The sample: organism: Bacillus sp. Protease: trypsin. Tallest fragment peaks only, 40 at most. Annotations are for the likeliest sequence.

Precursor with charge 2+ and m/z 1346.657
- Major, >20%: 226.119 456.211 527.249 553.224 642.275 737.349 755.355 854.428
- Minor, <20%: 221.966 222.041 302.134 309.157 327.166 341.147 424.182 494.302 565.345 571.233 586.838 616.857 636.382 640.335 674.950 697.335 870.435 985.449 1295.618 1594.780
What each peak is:
226.119: int(PQ)
302.134: int(TEA)
309.157: int(PQT-H2O)
327.166: int(PQT)
341.147: b3
424.182: b4-H2O
456.211: int(PQTE)
494.302: y4
527.249: int(PQTEA)
553.224: b5-H2O
565.345: y5
571.233: b5
636.382: y6
640.335: int(PQTEAI)
642.275: b6
737.349: b7-H2O
755.355: b7
854.428: b8
985.449: b9
1295.618: y13
1594.780: y16
Candidate sequences:
- DPQTEAIVMIGEIGGSAEEEAAAYIK [0.90]
PTMs: none
Molecular formula: C116H186N28O43S
Calculated mass: 2691.2949 Da
Intensity explained: 92%
Bond coverage: 11 of 25
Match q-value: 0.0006
Measured neutral mass: 2691.299 Da
Residues whose order the peaks leave open: D1-Q3, T4-E5, G11-I13, G14-E20, A23-K26